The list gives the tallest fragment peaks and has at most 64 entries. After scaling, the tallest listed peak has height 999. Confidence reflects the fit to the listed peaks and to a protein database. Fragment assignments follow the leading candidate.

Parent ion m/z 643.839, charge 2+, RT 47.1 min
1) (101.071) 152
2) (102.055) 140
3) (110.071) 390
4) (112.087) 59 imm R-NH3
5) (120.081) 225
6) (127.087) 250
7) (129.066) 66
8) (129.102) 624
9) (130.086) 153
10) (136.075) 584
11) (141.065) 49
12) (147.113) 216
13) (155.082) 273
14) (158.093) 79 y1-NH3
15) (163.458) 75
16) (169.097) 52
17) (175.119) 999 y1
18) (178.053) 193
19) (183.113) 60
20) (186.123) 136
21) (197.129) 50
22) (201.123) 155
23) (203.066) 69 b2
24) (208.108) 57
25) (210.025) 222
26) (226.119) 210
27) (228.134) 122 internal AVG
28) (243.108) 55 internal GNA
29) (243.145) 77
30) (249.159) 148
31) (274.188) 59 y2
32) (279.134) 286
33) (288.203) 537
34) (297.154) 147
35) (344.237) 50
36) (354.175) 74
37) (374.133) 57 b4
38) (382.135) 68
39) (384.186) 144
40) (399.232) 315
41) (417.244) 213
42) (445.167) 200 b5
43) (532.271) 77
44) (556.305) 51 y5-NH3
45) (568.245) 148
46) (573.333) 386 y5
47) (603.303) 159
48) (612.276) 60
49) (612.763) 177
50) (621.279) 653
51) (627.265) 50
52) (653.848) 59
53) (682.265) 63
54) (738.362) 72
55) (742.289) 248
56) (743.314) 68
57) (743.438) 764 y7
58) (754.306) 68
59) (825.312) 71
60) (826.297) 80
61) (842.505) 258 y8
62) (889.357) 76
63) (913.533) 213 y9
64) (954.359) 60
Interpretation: DSGNAVGLPTTVR
Chance of being right: 99%
Mods: none | Chemical formula: C53H91N17O20 | Calculated monoisotopic mass: 1285.6626 Da | Share of listed intensity explained: 28% | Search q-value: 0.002 | Neutral mass: 1285.663 Da | Cleavage: one end was not made by the enzyme

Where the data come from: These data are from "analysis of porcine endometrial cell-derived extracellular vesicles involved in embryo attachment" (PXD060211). Sample organism: Sus scrofa domesticus. Recorded for this sample: strain: primary endometrial cells; material: extracellular vesicles from cell culture medium; medium: DMEM without fetal bovine serum. Proteolysis was carried out with trypsin. Instrument: Q Exactive.